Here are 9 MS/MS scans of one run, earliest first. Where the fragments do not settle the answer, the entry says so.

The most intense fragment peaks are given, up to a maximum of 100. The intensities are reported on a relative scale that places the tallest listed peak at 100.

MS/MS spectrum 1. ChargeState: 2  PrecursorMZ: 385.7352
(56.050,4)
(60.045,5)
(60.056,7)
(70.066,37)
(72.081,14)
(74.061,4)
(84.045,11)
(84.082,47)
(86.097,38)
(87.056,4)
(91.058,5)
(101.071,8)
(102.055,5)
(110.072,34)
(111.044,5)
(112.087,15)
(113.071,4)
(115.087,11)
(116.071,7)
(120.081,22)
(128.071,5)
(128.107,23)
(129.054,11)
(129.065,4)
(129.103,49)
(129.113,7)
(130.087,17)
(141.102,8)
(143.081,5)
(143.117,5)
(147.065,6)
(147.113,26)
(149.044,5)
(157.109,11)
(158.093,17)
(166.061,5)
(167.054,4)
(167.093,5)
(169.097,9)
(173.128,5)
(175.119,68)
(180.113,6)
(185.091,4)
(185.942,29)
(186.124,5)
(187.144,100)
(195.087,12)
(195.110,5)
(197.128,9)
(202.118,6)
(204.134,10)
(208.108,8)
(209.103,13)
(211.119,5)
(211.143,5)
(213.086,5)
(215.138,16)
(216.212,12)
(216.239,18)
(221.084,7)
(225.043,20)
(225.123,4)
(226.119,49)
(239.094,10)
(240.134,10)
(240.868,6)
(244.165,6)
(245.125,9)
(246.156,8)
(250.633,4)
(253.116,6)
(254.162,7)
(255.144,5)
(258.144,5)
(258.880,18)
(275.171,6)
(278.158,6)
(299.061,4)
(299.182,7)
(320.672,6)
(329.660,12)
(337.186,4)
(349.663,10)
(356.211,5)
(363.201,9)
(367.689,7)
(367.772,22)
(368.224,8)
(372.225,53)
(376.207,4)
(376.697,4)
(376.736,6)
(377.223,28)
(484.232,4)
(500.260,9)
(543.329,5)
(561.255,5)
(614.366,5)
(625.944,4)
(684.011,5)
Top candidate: unidentified

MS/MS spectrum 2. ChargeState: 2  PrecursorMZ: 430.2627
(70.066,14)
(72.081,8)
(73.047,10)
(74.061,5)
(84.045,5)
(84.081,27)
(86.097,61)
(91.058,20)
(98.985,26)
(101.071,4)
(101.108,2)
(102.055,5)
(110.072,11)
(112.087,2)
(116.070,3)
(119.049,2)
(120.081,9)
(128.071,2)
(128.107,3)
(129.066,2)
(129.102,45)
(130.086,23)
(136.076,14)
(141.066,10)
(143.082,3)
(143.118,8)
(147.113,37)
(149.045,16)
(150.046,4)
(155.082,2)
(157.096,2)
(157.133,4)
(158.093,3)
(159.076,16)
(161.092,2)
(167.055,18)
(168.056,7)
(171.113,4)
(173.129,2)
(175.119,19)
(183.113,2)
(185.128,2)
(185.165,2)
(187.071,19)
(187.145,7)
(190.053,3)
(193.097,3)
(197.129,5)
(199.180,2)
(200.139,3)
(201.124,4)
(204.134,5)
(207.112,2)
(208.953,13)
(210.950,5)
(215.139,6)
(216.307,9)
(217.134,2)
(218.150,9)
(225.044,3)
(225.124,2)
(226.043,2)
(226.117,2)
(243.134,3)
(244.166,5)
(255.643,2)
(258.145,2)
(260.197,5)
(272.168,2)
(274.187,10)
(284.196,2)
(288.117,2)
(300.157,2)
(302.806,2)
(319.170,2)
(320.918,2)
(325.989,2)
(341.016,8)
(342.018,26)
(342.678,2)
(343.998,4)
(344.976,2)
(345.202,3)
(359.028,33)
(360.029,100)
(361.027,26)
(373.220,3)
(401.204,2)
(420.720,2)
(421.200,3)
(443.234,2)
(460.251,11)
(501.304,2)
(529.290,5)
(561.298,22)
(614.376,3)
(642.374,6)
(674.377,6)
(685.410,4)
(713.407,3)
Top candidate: none found

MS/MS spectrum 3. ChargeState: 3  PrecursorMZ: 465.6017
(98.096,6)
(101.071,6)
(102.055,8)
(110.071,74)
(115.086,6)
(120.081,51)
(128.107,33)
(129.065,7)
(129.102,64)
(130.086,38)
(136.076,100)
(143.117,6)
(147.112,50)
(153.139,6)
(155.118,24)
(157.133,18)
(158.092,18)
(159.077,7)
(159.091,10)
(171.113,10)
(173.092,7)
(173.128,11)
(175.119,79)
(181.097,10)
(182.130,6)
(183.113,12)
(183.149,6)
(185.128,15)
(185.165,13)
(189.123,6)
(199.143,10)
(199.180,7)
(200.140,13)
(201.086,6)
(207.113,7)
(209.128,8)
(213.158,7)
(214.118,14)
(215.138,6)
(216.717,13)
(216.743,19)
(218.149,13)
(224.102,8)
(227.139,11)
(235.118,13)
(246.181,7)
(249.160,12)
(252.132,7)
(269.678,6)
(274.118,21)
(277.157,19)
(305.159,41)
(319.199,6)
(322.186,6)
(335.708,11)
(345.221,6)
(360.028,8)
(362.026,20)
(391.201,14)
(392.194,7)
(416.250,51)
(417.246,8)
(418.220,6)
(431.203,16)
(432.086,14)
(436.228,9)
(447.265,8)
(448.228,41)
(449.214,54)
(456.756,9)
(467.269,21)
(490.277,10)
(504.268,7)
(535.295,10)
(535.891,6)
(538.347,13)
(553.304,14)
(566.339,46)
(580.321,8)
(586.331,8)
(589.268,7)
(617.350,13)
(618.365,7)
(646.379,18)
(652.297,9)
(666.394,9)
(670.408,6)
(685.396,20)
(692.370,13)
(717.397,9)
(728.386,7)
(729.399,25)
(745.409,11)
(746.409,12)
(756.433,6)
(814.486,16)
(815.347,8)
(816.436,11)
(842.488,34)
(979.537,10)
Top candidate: no confident match

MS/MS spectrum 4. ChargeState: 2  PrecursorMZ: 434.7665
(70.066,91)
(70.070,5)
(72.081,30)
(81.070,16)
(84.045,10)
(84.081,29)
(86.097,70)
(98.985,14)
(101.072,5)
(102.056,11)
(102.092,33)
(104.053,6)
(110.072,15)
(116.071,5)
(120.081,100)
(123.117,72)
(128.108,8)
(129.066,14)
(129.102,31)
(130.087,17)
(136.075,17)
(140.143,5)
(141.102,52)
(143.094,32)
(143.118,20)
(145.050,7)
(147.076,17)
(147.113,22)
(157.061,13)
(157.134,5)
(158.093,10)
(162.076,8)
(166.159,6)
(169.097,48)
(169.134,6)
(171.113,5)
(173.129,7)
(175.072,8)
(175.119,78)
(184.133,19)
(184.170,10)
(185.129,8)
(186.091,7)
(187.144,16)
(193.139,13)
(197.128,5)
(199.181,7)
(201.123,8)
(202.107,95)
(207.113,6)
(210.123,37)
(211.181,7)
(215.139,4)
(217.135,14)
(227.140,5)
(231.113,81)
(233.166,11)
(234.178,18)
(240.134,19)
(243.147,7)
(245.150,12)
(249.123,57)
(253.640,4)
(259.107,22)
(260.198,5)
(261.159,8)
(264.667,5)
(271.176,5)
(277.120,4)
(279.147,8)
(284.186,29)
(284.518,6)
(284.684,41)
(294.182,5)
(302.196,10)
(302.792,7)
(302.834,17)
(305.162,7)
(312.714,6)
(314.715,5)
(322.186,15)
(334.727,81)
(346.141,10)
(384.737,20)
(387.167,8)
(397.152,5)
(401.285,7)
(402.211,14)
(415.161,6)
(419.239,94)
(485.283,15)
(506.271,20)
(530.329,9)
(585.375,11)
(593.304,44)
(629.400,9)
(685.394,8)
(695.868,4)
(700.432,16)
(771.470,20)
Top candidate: PAAVELLR [fairly high, 85%]
Annotated peaks: P immonium 70.066, y1 175.119, L/I immonium 86.097, a2 141.102, b2 169.097, V immonium 72.081, y7 771.470, b3 240.134, y6 700.432, E immonium 102.056, y1-NH3 158.093, E-H2O immonium 84.045, y5 629.400, y4 530.329, y3 401.285, y2-NH3 271.176

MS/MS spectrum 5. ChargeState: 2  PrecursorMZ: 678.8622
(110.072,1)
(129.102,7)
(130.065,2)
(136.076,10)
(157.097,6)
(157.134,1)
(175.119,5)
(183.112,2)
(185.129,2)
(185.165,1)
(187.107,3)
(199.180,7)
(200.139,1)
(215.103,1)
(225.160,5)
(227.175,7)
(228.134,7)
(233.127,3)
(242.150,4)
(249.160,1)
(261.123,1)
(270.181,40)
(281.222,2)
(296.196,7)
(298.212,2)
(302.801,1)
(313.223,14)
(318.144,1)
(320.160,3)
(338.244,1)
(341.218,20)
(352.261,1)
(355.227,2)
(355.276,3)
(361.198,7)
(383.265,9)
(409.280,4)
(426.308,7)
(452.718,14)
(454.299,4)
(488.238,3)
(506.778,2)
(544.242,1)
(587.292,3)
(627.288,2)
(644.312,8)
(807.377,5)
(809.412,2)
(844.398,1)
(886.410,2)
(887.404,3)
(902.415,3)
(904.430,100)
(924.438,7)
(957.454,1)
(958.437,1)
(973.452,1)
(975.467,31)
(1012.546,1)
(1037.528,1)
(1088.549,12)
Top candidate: unknown
A peptide near this m/z would explain some peaks: GVILAPYGPEWR/2 at m/z 679.37, with b2 157.097, y1 175.119, b3 270.181, y2 361.198, b4 383.265, b5 454.299, y4 587.292, y5 644.312, y6 807.377, y7 904.430, y8 975.467, y9 1088.549

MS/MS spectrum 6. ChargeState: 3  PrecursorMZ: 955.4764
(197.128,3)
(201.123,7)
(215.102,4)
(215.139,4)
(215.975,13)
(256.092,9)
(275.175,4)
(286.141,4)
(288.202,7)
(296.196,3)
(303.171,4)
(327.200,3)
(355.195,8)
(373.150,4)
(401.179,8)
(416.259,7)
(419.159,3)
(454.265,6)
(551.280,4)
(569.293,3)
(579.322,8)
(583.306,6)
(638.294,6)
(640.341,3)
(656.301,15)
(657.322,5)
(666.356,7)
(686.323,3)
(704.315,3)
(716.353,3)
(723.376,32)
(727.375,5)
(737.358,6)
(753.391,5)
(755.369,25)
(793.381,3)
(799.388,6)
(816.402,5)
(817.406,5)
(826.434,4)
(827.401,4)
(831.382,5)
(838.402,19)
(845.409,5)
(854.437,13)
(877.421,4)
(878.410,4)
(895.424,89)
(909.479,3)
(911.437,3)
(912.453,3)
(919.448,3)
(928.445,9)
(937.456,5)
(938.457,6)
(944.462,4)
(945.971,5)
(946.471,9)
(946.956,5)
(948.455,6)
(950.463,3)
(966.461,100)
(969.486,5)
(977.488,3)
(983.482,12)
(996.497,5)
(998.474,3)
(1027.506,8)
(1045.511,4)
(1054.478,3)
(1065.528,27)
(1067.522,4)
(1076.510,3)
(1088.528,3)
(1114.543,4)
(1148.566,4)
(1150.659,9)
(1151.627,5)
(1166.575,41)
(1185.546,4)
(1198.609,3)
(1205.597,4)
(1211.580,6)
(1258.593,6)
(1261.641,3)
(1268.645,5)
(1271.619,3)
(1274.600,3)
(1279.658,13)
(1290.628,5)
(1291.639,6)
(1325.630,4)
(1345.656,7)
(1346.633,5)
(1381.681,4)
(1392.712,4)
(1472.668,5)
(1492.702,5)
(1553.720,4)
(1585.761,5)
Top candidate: unassigned

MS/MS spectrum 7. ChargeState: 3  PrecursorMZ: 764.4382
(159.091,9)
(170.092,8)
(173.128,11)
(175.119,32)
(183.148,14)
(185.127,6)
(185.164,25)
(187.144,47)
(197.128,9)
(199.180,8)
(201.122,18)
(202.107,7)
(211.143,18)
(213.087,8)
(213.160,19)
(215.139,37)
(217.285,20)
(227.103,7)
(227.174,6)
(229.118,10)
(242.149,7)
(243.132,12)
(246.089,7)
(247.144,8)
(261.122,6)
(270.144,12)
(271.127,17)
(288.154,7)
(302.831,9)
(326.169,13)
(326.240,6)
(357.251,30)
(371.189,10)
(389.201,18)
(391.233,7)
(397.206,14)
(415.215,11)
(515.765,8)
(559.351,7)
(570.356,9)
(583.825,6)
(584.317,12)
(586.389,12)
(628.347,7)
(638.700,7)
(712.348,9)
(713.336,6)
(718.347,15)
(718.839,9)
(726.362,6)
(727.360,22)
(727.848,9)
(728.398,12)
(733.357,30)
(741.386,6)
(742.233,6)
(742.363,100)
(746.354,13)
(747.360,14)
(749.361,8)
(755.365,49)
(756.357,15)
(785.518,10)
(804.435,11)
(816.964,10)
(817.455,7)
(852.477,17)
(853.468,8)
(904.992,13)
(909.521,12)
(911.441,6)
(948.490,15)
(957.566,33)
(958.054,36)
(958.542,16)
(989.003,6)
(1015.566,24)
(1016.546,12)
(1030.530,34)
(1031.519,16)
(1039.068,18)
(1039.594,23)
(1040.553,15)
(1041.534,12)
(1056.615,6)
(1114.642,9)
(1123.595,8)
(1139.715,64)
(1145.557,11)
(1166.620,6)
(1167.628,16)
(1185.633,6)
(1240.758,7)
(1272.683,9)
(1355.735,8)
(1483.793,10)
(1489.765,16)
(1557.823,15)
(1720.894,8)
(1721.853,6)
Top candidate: TIYPLADLLARPLPEGVDPLK [low, 40%]
Annotated peaks: a2 187.144, b2 215.139, y18^2 957.566, y3 357.251, y19^2 1039.068, y16^2 852.477, b19^2 1016.546, y15^2 816.964, b2-H2O 197.128, y18^3 638.700

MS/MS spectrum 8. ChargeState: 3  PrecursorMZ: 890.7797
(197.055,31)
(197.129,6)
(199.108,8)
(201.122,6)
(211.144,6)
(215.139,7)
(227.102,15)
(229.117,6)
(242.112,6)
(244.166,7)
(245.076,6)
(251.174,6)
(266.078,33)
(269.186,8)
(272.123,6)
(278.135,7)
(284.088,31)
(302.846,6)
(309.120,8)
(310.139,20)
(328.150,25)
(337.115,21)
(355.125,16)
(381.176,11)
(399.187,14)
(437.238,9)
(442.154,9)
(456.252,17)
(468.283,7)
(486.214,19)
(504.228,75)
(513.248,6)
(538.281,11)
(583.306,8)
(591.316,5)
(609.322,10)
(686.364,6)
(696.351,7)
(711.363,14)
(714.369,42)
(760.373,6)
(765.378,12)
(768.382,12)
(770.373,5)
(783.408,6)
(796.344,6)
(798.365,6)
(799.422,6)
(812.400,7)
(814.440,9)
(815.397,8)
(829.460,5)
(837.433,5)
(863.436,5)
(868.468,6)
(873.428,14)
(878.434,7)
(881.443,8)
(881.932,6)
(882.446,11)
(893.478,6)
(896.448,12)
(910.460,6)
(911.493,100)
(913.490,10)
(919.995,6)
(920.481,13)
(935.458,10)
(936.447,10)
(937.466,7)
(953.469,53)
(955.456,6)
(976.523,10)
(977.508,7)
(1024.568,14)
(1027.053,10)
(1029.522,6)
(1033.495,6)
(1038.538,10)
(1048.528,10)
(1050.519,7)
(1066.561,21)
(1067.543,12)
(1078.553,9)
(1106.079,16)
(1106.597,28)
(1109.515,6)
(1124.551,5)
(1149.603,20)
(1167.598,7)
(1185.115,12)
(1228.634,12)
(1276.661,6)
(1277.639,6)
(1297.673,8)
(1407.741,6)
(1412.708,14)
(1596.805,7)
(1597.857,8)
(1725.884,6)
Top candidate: no reliable match

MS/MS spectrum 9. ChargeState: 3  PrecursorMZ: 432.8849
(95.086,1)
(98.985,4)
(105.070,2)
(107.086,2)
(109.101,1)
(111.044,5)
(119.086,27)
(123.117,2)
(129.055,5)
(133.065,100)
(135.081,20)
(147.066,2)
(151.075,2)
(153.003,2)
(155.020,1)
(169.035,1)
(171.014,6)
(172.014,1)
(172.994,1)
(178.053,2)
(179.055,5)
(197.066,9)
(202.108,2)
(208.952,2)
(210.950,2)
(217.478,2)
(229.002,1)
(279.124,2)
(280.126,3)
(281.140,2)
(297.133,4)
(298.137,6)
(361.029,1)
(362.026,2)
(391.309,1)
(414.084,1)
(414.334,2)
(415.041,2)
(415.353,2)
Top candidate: unknown

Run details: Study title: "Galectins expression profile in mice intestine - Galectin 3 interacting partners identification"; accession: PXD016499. The sample was prepared from Mus musculus. Sample conditions: strain: C57BL/6; material: jejunum enterocytes. The protease used was trypsin. Fragmentation by HCD.